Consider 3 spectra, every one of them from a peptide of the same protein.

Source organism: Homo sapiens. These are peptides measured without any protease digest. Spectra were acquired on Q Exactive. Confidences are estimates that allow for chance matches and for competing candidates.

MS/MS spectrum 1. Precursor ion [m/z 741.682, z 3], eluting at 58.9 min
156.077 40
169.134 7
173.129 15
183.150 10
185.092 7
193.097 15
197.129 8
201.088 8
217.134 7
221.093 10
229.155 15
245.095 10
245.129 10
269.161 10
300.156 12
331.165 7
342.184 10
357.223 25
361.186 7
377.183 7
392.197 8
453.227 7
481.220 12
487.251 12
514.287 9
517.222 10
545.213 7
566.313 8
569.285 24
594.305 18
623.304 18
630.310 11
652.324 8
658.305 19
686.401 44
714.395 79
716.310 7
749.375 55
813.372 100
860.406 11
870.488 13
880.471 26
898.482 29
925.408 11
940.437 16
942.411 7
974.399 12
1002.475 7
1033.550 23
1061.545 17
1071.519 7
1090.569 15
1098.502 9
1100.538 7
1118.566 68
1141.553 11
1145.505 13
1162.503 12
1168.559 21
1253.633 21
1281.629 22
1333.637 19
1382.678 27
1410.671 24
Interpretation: SIRPPYPSYGYEPM[+15.9949]GGWLH
Reliability: 0.99
Competing matches: none found
Peak identities: 156.077 y_1, 269.161 y_2, 569.285 y_5, 813.372 y_7, 942.411 y_8, 1162.503 y_10, 357.223 b_3, 714.395 b_6, 898.482 b_8, 1061.545 b_9, 1118.566 b_10, 1281.629 b_11, 1410.671 b_12, 652.324 y_6-CH4SO, 749.375 y_7-CH4SO, 1098.502 y_10-CH4SO, 880.471 b_8-H2O, 173.129 a_2, 686.401 a_6, 870.488 a_8, 1033.550 a_9, 1090.569 a_10, 1253.633 a_11, 1382.678 a_12, 185.092 internal PS, 193.097 internal YG-CO, 221.093 internal YG, 245.095 internal PM[+15.9949], 658.305 internal PM[+15.9949]GGWL

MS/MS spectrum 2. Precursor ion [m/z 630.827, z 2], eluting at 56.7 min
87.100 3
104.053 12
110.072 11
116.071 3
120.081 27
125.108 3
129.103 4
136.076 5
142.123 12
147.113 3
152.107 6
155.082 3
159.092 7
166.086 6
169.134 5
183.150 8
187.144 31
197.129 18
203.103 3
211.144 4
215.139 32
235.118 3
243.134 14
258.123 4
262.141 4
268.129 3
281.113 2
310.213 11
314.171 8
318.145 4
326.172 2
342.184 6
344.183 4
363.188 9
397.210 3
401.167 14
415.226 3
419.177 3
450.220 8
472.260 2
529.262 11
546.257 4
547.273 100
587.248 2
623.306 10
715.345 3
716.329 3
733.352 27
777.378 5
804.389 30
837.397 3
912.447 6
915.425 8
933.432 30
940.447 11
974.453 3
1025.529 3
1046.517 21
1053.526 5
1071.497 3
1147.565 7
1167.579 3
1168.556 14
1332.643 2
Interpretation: LTLEAWPSTDK
Reliability: 0.99
Competing matches: none found
Peak identities: 147.113 y_1, 262.141 y_2, 363.188 y_3, 450.220 y_4, 547.273 y_5, 733.352 y_6, 804.389 y_7, 933.432 y_8, 1046.517 y_9, 1147.565 y_10, 215.139 b_2, 129.103 y_1-H2O, 529.262 y_5-H2O, 715.345 y_6-H2O, 716.329 y_6-NH3, 915.425 y_8-H2O, 197.129 b_2-H2O, 310.213 b_3-H2O, 187.144 a_2, 243.134 internal LE, 258.123 internal AW, 314.171 internal LEA, 326.172 internal TLE-H2O, 344.183 internal TLE, 401.167 internal PSTD, 159.092 imm. W

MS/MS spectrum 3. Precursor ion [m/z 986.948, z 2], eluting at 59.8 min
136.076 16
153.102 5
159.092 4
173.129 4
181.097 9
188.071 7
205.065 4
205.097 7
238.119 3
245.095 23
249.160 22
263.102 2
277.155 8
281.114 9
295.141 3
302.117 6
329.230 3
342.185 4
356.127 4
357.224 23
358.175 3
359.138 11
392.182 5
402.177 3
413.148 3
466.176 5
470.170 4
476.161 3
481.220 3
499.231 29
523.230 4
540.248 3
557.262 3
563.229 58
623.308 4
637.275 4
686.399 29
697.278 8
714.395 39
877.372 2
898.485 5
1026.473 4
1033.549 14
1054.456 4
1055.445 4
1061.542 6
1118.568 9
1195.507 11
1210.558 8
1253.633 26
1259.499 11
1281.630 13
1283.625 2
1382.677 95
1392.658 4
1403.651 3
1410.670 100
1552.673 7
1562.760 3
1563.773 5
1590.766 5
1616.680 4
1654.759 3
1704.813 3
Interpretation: SIRPPYPSYGYEPM[+15.9949]GGW
Reliability: 0.99
Competing matches: none found
Peak identities: 205.097 y_1, 466.176 y_4, 563.229 y_5, 1259.499 y_11, 1616.680 y_14, 357.224 b_3, 714.395 b_6, 898.485 b_8, 1061.542 b_9, 1118.568 b_10, 1281.630 b_11, 1410.670 b_12, 1654.759 b_14, 402.177 y_4-CH4SO, 499.231 y_5-CH4SO, 1195.507 y_11-CH4SO, 1552.673 y_14-CH4SO, 1392.658 b_12-H2O, 1590.766 b_14-CH4SO, 1704.813 b_16-CH4SO, 173.129 a_2, 329.230 a_3, 686.399 a_6, 1033.549 a_9, 1253.633 a_11, 1382.677 a_12, 205.065 internal M[+15.9949]G, 245.095 internal PM[+15.9949], 302.117 internal PM[+15.9949]G, 358.175 internal PPY, 359.138 internal PM[+15.9949]GG, 697.278 internal PSYGYE, 136.076 imm. Y, 159.092 imm. W

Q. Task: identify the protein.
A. Amelogenin, X isoform (AMELX, Q99217).

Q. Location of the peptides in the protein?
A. SIRPPYPSYGYEPMGGW (44-60), SIRPPYPSYGYEPMGGWLH (44-62), LTLEAWPSTDK (174-184).

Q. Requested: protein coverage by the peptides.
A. In residues: 30 of 191, or 16%.